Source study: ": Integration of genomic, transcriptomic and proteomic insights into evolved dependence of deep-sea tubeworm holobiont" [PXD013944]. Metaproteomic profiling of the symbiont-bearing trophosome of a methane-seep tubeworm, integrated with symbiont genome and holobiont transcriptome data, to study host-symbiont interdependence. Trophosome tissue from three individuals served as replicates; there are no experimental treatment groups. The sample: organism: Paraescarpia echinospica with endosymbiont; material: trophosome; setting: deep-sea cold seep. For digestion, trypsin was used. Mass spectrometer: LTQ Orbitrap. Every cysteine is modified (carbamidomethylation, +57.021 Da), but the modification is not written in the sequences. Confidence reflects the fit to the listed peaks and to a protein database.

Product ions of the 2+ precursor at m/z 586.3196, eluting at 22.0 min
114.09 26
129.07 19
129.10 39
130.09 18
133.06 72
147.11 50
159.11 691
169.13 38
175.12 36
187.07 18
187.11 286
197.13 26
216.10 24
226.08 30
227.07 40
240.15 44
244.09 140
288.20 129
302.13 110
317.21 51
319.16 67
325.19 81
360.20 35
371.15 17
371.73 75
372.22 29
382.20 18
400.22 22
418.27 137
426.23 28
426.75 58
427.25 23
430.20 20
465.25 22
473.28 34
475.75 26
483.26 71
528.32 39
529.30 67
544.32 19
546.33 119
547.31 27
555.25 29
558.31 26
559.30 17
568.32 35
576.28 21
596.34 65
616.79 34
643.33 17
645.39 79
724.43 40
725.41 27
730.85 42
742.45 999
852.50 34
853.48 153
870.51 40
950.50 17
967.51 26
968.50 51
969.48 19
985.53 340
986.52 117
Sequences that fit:
  SVDQPVQTGIK (almost certain, 99%)
Mods: none
Calculated mass: 1170.6245 Da
Explained intensity: 76%
Bond coverage: 8 of 10
Annotated peaks:
y1 147.11
y3 317.21
y4 418.27
y5 546.33
y6 645.39
y7 742.45
y7(2+) 371.73
y9 985.53
b2 187.11
b3 302.13
b4 430.20
y1-H2O 129.10
y1-NH3 130.09
y5-H2O 528.32
y5-NH3 529.30
y8-H2O 852.50
y8-NH3 853.48
y8-H2O(2+) 426.75
y9-NH3 968.50
a2 159.11
internal PV-CO 169.13
internal PV 197.13
internal DQ-CO 216.10
internal DQ 244.09
internal QPV 325.19
internal QTGI 400.22
internal PVQT 426.23
internal PVQTG 483.26
internal PVQTGI 596.34